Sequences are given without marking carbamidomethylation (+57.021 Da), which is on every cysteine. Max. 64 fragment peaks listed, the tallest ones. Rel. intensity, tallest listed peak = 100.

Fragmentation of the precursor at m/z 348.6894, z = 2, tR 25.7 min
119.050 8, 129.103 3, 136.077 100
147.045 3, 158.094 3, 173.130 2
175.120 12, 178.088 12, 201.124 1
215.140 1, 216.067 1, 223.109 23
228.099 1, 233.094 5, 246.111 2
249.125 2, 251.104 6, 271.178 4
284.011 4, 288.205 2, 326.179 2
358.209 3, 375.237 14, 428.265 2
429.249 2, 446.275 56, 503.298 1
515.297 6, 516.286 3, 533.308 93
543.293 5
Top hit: YSASLR
Estimated probability: 0.70
Also possible: YSASIR 0.25
Leucine and isoleucine cannot be told apart here.
Peak labels, taking the likeliest candidate: [(136.08, "immonium Y"), (158.09, "y1-NH3"), (173.13, "internal SL-CO"), (175.12, "y1"), (201.12, "internal SL"), (223.11, "a2"), (228.10, "internal SAS-H2O"), (233.09, "b2-H2O"), (246.11, "internal SAS"), (251.10, "b2"), (271.18, "y2-NH3"), (288.21, "y2"), (358.21, "y3-NH3"), (375.24, "y3"), (428.27, "y4-H2O"), (429.25, "y4-NH3"), (446.28, "y4"), (515.30, "y5-H2O"), (533.31, "y5")]

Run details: Taxonomy: Homo sapiens. The peptides result from digestion with trypsin. Fragmented using HCD.